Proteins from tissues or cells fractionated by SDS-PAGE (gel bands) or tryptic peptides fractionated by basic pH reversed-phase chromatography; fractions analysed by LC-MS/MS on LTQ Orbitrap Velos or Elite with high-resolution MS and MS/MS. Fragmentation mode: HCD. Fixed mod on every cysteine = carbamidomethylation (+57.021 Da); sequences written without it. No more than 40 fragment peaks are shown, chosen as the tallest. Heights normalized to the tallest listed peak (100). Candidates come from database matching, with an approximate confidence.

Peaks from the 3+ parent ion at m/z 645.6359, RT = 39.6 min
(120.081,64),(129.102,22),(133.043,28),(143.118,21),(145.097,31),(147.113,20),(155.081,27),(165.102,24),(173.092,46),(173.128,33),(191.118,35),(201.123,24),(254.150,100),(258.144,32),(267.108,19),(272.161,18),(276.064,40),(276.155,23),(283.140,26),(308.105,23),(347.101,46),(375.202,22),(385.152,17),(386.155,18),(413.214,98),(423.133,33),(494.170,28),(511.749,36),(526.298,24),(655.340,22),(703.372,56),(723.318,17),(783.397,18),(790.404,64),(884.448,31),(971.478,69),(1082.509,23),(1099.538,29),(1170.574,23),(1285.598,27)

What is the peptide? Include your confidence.
- ATVAFCDAQSTQEIHEK: high

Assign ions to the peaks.
254.150 is b3-H2O, 413.214 is y3, 971.478 is y8, 120.081 is immonium F, 173.092 is b2, 347.101 is CDA internal, 276.064 is CD internal, 423.133 is FCD internal, 173.128 is TV-CO internal, 258.144 is y2-H2O, 145.097 is a2, 884.448 is y7, 1099.538 is y9, 133.043 is immonium C(cam), 494.170 is AFCD internal, 155.081 is b2-H2O, 1285.598 is y11, 201.123 is TV internal, 526.298 is y4, 1082.509 is y9-NH3, 308.105 is FC internal, 1170.574 is y10, 276.155 is y2, 129.102 is y1-H2O, 655.340 is y5, 147.113 is y1, 267.108 is HE internal, 783.397 is y6, 272.161 is b3, 723.318 is y12++

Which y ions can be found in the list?
y1, y2, y3, y4, y5, y6, y7, y8, y9, y10, y11 and y12.

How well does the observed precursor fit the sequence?
The calculated m/z equals 645.6353; accordingly, the error equals +1.0 ppm.

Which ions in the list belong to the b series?
b2 and b3.